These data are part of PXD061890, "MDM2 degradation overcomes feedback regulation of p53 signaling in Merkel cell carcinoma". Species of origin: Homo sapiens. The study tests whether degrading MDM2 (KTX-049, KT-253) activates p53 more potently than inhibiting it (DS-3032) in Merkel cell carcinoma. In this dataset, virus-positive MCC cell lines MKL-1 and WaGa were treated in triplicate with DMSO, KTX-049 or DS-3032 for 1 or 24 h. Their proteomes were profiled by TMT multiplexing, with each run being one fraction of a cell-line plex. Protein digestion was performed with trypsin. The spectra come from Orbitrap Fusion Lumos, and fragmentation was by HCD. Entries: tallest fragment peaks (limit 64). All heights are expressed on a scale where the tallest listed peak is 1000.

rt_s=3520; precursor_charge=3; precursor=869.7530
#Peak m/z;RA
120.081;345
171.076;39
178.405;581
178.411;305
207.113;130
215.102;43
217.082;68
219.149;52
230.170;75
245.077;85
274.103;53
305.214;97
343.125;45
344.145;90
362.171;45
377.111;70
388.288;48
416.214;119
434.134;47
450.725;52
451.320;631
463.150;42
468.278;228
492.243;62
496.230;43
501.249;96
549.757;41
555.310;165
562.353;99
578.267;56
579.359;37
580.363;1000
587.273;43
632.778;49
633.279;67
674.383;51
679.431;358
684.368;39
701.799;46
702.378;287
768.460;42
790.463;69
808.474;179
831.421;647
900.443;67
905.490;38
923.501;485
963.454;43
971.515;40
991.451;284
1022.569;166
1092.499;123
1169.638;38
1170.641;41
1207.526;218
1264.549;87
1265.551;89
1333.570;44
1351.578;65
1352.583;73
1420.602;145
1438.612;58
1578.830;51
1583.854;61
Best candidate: [+304.2071]-YSFEC[+57.0215]TDGSSFVDEVEK[+304.2071]
Confidence: 99%
Chemical formula: C102[13C]14H173N21[15N]4O40S
Mass error: +1.1 ppm
Explained intensity: 75%
Bonds covered: 16 of 16
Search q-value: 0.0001
From protein: Slit homolog 2 protein (SLIT2, O94813)
Residues: 1502-1518
Neutral mass: 2606.237 Da
Fragment matches: y2 (580.363); b4 (831.421); y1 (451.320); y5 (923.501); y3 (679.431); imm. F (120.081); b3 (702.378); b5 (991.451); b1 (468.278); b7 (1207.526); y4 (808.474); y6 (1022.569); b2 (555.310); b10-H2O (1420.602); b6 (1092.499); y2-H2O (562.353); cleaved tag (305.214); int(VDE) (344.145); b8 13C (1265.551); b8 (1264.549); int(DE) (245.077); b9 13C (1352.583); int(C[+57.0215]TD) (377.111); y4-H2O (790.463); int(TD) (217.082); b9 (1351.578); b10 (1438.612); int(TDG) (274.103); a3 (674.383); int(C[+57.0215]TDG) (434.134); int(FVD) (362.171); b9-H2O (1333.570); a5 (963.454); int(VD) (215.102); y7 13C (1170.641); b3-H2O (684.368); y5-H2O (905.490); y7 (1169.638)